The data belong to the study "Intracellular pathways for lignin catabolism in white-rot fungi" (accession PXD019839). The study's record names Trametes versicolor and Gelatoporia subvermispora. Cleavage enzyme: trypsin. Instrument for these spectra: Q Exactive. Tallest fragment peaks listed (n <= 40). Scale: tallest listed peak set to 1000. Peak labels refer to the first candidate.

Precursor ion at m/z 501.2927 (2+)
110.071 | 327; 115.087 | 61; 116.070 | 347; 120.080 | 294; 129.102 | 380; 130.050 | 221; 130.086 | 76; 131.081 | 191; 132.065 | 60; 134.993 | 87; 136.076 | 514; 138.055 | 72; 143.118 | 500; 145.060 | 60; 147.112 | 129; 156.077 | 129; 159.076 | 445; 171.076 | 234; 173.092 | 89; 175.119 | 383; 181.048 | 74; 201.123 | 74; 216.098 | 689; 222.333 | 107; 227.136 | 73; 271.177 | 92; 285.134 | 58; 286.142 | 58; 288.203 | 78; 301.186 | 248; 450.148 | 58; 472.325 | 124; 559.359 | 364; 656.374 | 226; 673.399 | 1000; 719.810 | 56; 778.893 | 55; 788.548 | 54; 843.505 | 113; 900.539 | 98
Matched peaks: 131.081 -> a2, 159.076 -> b2, 175.119 -> y1, 216.098 -> b3, 271.177 -> y2-NH3, 288.203 -> y2, 472.325 -> y4, 559.359 -> y5, 656.374 -> y6-NH3, 673.399 -> y6, 843.505 -> y8
ID: TGGINSAILR
How sure: secure, 99%
Modified residues: none; Elemental formula: C42H76N14O14; Calculated mass: 1000.5665 Da; Mass error: +4.3 ppm; Share of listed intensity explained: 45%; Protein: laccase (Cslcs4, M2QYC3); Peptide ends: one end was not made by the enzyme